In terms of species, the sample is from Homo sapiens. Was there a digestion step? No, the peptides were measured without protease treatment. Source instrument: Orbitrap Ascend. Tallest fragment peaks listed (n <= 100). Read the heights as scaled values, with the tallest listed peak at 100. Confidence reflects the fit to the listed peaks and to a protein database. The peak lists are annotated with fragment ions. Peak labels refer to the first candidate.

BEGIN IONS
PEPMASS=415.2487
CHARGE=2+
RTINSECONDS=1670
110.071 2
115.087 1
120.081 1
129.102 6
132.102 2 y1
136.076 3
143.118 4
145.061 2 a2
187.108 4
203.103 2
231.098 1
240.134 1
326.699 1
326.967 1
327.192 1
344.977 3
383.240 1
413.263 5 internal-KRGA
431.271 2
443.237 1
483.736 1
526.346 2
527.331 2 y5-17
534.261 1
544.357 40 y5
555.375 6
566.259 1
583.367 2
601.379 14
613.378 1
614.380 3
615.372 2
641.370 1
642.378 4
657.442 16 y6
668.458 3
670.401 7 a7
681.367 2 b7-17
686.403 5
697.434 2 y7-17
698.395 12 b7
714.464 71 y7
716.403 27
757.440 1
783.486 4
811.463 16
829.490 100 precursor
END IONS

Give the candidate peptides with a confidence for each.
DGLKRGAL
Confidence: near certain